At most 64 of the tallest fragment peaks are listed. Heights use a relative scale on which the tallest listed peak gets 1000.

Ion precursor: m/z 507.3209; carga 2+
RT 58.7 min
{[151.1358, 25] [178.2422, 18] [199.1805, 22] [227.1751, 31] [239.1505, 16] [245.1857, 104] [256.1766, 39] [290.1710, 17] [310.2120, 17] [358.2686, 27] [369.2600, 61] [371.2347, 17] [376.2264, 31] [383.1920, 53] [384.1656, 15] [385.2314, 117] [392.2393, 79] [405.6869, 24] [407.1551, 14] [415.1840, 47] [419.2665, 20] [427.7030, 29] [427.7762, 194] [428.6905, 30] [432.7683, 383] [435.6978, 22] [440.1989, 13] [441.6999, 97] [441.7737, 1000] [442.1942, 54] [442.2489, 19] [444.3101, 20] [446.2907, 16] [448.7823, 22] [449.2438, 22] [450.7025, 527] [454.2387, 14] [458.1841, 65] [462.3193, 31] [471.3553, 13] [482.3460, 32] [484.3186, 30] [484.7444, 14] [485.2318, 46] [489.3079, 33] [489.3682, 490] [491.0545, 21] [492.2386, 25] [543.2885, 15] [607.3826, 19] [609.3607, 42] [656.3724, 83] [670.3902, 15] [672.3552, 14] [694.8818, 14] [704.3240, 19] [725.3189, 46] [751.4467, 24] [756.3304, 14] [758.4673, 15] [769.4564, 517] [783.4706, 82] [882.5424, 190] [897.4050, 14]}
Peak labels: 441.7737 = b(8)^2, 769.4564 = b(7), 432.7683 = b(8)-H2O^2, 882.5424 = b(8), 385.2314 = b(7)^2, 245.1857 = y(2), 656.3724 = b(6), 256.1766 = b(2), 376.2264 = b(7)-H2O^2, 227.1751 = y(2)-H2O, 358.2686 = y(3), 751.4467 = b(7)-H2O, 448.7823 = y(8)-H2O^2, 239.1505 = b(2)-NH3, 543.2885 = b(5), 758.4673 = y(7), 471.3553 = y(4)
Putative IDs:
  VREGTILIL | 99%
Mods: none | Chemical formula: C46H84N12O13 | Precursor mass error: -0.8 ppm | Explained intensity: 51% | Bonds covered: 5 of 8 | Neutral mass: 1012.627 Da | Order not fixed by the main ion series: V1-R2, E3-T5

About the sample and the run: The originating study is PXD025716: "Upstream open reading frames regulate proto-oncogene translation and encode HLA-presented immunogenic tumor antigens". The sample comes from Homo sapiens. Experimental condition: material: CD34-enriched hematopoietic progenitor cells from mobilized blood; clinical group: benign (no hematological malignancy); extract: HLA class I peptides (W6/32 immunoaffinity); method: nano-LC-MS/MS, Orbitrap Fusion Lumos, CID, positive. There was no protease digestion in this experiment. Fragmentation was done with CID.